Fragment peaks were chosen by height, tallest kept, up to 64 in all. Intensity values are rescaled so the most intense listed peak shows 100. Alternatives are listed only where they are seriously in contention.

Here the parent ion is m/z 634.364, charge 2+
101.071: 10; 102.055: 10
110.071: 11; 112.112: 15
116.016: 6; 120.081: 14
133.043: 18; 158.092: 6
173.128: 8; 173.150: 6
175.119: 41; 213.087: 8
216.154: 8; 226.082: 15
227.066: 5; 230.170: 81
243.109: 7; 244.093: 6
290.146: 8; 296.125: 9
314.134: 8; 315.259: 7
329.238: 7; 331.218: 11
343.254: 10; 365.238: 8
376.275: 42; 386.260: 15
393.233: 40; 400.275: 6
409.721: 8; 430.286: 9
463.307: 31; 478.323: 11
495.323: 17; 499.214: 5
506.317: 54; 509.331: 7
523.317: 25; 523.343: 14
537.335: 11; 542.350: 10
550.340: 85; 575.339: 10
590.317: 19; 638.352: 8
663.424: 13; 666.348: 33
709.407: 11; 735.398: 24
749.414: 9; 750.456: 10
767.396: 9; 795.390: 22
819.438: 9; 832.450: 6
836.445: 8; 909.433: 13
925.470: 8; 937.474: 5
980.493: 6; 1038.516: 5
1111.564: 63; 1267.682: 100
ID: (+229.16)-LAGAPLPEDR, probability 90%
Mods: a TMT 6/10/11-plex tag on the N-terminus; Calculated mass: 1266.7135 Da; Matched intensity: 17%; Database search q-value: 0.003; From protein: Steryl-sulfatase (STS, P08842); Residues: 410-419
Peak labels: {"102.06": "imm. E", "158.09": "y1-NH3", "175.12": "y1", "230.17": "intact tag", "290.15": "y2", "315.26": "a1", "343.25": "b1", "499.21": "y4-NH3", "542.35": "b4", "925.47": "y9"}

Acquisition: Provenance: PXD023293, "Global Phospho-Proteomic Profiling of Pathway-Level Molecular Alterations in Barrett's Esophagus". Sample organism: Homo sapiens. The sample: material: esophageal biopsy; multiplexed: Barrett's esophagus, paired adjacent normal and non-Barrett's control biopsies. Proteins were digested with trypsin. Tandem mass spectra were obtained on Q Exactive HF-X. These are deconvoluted peaks, so an ion of higher charge, the precursor included, can appear at its 1+ m/z.